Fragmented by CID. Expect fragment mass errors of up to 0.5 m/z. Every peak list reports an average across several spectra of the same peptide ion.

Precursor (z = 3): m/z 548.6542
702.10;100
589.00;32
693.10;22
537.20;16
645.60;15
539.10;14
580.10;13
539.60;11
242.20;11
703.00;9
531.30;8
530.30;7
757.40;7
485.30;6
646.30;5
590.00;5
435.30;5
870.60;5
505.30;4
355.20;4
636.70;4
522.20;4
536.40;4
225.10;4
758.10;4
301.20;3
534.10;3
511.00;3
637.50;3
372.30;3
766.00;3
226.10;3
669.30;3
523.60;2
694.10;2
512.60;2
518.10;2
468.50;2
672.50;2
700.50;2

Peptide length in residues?
Number of residues: 16.

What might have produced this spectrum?
1. LQLLPHTGDAIIAPGK | 0.99

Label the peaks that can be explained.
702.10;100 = y14++
589.00;32 = y12++
693.10;22 = y14-H2O++
537.20;16 = ?
645.60;15 = y13++
539.10;14 = ?
580.10;13 = ?
539.60;11 = ?
242.20;11 = b2+
703.00;9 = ?
531.30;8 = y11-H2O++
530.30;7 = ?
757.40;7 = ?
485.30;6 = y5+
646.30;5 = ?
590.00;5 = ?
435.30;5 = ?
870.60;5 = ?
505.30;4 = ?
355.20;4 = ?
636.70;4 = ?
522.20;4 = ?
536.40;4 = ?
225.10;4 = b2-NH3+
758.10;4 = ?
301.20;3 = y3+
534.10;3 = ?
511.00;3 = ?
637.50;3 = ?
372.30;3 = y4+
766.00;3 = y15++
226.10;3 = ?
669.30;3 = y7+
523.60;2 = ?
694.10;2 = ?
512.60;2 = ?
518.10;2 = ?
468.50;2 = ?
672.50;2 = b13++
700.50;2 = ?